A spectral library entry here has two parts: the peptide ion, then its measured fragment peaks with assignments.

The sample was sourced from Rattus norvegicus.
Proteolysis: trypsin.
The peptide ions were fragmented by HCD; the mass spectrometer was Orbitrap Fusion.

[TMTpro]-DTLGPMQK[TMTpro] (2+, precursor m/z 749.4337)
1342.74: 39, 1341.74: 25, 1341.66: 14, 1340.74: 17,
1338.65: 19, 1337.72: 31, 1337.65: 18, 1336.72: 10,
1078.62: 23 [y7], 1047.55: 18 [b7], 977.58: 13 [y6], 936.51: 10,
921.48: 16, 919.49: 17 [b6], 885.41: 15, 864.49: 67 [y5],
857.42: 9, 807.47: 44 [y4], 774.41: 13, 725.38: 14,
691.39: 41 [b4], 634.37: 48 [b3], 616.36: 10 [b3-H2O], 614.38: 17,
606.38: 24 [a3], 579.38: 31 [y2], 578.31: 44, 562.35: 10 [y2-NH3],
521.29: 60 [b2], 493.29: 13 [a2], 451.32: 100 [y1], 420.24: 83 [b1],
404.28: 10, 392.25: 17 [a1], 388.29: 22, 305.21: 59 [whole tag],
233.18: 36, 232.18: 18, 230.17: 79, 173.50: 10
Conf.: 0.99

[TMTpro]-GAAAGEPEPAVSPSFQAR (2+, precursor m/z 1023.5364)
1889.93: 37, 1886.92: 28, 1885.92: 8, 1817.89: 8,
1685.83: 8, 1614.79: 15, 1543.75: 17, 1472.72: 22,
1471.71: 8 [y14], 1286.65: 100, 1285.65: 53 [y12], 1060.56: 75 [y10 isotope],
1059.56: 72 [y10], 1043.54: 7, 987.51: 26 [b8], 892.47: 8,
828.44: 14, 827.43: 12, 792.40: 26 [y7], 761.41: 85 [b6],
733.42: 23 [a6], 705.37: 32 [y6], 688.34: 11 [y6-NH3], 645.33: 7,
632.37: 26 [b5], 575.35: 46 [b4], 547.35: 8 [a4], 504.31: 65 [b3],
476.32: 14 [a3], 451.32: 9, 434.26: 10, 433.27: 56 [b2],
405.28: 13 [a2], 362.24: 45 [b1], 305.21: 16 [whole tag], 233.18: 9,
230.17: 32, 227.10: 10 [internal-EP], 175.12: 28 [y1], 173.50: 33
Conf.: 0.99

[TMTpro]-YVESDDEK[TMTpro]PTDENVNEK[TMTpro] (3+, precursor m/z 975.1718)
1418.69: 9, 1382.18: 15, 1373.68: 12, 1349.69: 47 [y9],
1159.54: 13, 1142.52: 22 [b7], 1115.06: 10, 1066.02: 12 [b13^2],
1036.56: 31 [y6], 1014.03: 10, 1013.47: 40 [b6], 1009.50: 13,
969.83: 14, 956.52: 12 [y11^2 isotope], 956.02: 9 [y11^2], 944.48: 25 [b11^2],
927.49: 20, 907.52: 20 [y5], 898.45: 31 [b5], 891.50: 10 [y10^2],
793.47: 16 [y4], 787.91: 39 [b8^2], 773.92: 16, 696.39: 30 [b3],
694.41: 59 [y3], 677.38: 10 [y3-NH3], 580.36: 33 [y2], 567.35: 35 [b2],
565.41: 9, 562.35: 15 [y2-H2O], 468.28: 90 [b1], 451.32: 100 [y1],
440.28: 29 [a1], 388.29: 46, 305.21: 76 [whole tag], 233.18: 40,
232.18: 20, 230.17: 78, 173.50: 24, 173.15: 11
Conf.: 0.99

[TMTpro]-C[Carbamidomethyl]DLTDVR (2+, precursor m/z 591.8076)
1028.49: 5, 1025.49: 8, 1022.47: 8, 1021.47: 6,
1010.47: 2, 1004.45: 2, 909.43: 14 [b5], 693.36: 3 [b3],
633.39: 5, 615.38: 2, 603.35: 10 [y5], 580.27: 11 [b2],
534.36: 3, 532.34: 4, 519.31: 2, 495.25: 2,
486.24: 2, 465.24: 3 [b1], 451.32: 6, 420.24: 4,
404.28: 4, 388.29: 3, 380.71: 1, 372.19: 1 [y3-NH3],
323.22: 2, 308.19: 2, 305.21: 8 [whole tag], 288.20: 2,
274.19: 100 [y2], 257.16: 7 [y2-NH3], 239.15: 2, 233.18: 2,
232.18: 2, 230.17: 5, 215.14: 2 [internal-LT], 187.11: 2,
175.12: 23 [y1], 173.50: 3, 158.09: 4 [y1-NH3], 142.10: 4
Conf.: 0.98

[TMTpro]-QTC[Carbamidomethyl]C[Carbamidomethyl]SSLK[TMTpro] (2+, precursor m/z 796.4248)
1436.73: 32, 1435.72: 28, 1434.72: 24, 1431.71: 48,
1430.71: 41, 1159.57: 18 [y7], 1058.53: 16 [y6], 1028.45: 17 [b6],
764.93: 35, 764.43: 24, 753.48: 24, 738.47: 24 [y4],
732.43: 19, 715.48: 92, 694.35: 17 [b3], 651.44: 15 [y3],
640.33: 16, 592.35: 18, 572.28: 17, 564.40: 22 [y2],
534.32: 15 [b2], 522.36: 16, 485.60: 25, 451.32: 100 [y1],
449.31: 17, 434.26: 24, 433.27: 61 [b1], 404.28: 22,
376.29: 22, 376.25: 37, 348.26: 15, 323.23: 58,
322.24: 15, 305.21: 79 [whole tag], 233.18: 42, 232.18: 21,
230.17: 100, 173.50: 53, 173.50: 46, 120.08: 21
Conf.: 0.99